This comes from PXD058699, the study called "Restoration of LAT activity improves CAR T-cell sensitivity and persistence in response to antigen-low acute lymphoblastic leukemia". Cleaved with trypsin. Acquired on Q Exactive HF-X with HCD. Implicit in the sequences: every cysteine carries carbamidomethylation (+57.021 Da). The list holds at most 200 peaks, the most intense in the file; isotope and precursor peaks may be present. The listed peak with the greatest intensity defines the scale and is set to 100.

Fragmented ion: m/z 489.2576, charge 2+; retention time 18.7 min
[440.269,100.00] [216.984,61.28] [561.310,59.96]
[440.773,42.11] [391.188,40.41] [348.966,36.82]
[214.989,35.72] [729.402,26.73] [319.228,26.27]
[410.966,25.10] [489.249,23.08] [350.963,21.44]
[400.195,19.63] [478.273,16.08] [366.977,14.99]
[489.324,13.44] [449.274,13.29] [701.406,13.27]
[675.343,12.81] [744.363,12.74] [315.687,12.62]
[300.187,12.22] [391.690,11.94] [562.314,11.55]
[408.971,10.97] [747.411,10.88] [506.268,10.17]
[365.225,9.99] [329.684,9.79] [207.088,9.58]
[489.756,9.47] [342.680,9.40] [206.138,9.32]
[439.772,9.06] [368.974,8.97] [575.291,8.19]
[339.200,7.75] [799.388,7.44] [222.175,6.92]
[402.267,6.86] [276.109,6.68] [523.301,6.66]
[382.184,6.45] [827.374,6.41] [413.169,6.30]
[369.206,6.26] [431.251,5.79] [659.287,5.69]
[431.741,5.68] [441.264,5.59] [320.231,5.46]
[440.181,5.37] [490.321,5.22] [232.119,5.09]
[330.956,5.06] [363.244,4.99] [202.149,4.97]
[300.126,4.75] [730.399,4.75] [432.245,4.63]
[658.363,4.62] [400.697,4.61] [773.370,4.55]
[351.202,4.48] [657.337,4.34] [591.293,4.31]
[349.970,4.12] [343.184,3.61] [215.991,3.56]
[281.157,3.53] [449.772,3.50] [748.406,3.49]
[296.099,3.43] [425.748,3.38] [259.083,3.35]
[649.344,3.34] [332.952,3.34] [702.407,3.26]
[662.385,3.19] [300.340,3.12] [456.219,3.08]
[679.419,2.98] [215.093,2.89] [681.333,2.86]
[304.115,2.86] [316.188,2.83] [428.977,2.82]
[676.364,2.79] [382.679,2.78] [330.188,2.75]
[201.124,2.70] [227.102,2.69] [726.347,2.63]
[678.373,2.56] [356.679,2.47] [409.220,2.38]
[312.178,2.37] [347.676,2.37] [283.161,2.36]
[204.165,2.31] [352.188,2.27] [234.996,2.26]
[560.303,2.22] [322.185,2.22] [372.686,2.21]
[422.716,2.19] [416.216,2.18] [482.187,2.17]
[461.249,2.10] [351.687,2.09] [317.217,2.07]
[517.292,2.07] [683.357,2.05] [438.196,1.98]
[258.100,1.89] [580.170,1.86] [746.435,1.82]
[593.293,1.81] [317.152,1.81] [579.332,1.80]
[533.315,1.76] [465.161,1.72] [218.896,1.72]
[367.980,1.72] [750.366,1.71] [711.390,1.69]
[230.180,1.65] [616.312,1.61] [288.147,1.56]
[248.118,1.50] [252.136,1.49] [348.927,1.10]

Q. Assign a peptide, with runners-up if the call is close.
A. SIR(+6)DT(ph)PAK(+4) (prob. 99%)

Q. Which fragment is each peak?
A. 201.124 b(2)+, 204.165 y(2)-H2O+, 222.175 y(2)+, 281.157 b(5)-H3PO4++, 319.228 y(3)+, 320.231 y(3)+ M+1, 329.684 b(6)-H3PO4++, 330.188 b(6)-H3PO4++ M+1, 363.244 b(3)+, 402.267 y(4)-H3PO4+, 440.269 p-H3PO4++, 440.773 p-H3PO4++ M+1, 461.249 b(4)-NH3+, 478.273 b(4)+, 517.292 y(5)-H3PO4+, 561.310 b(5)-H3PO4+, 562.314 b(5)-H3PO4+ M+1, 658.363 b(6)-H3PO4+, 659.287 b(5)+, 679.419 y(6)-H3PO4+, 729.402 b(7)-H3PO4+, 730.399 b(7)-H3PO4+ M+1, 827.374 b(7)+

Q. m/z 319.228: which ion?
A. The peak at m/z 319.228 belongs to y(3)+, i.e. the last 3 residues (PAK), charge 1+.

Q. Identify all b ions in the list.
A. b2, b3, b4, b5 and b7.

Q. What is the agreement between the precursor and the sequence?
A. Using the theoretical m/z of 489.2567, one obtains an error of +1.9 ppm.

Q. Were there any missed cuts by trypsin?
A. The peptide contains none.